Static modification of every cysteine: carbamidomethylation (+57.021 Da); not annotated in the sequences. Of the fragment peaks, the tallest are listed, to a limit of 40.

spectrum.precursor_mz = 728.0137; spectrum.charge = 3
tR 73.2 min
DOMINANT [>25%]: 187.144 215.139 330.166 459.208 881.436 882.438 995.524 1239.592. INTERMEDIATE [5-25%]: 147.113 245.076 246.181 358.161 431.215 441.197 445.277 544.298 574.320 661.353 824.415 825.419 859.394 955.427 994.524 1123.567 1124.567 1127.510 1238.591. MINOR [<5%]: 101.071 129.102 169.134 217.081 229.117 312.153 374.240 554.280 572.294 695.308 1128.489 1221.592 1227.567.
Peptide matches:
* KGGPFEDQPVTAPYADGNYR (60%)
Measured neutral mass: 2181.019 Da
Peak labels: imm Q at 101.071, y6 at 695.308, b8 at 859.394, y8 at 955.427, y10 at 1127.510
Probable co-eluting peptide: TLDELGYSEAQVK/2 at m/z 726.86, with y1 at 147.113, b2 at 215.139, y2 at 246.181, b3 at 330.166, y3 at 374.240, y4 at 445.277, b4 at 459.208, b5 at 572.294, y5 at 574.320, y6 at 661.353, y7 at 824.415, y8 at 881.436, y9 at 994.524, y10 at 1123.567, y11 at 1238.591

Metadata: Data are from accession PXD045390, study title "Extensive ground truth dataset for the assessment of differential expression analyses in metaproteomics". Digestion enzyme: trypsin. The fragmentation method was HCD, and the measurements were made on Orbitrap Exploris 480.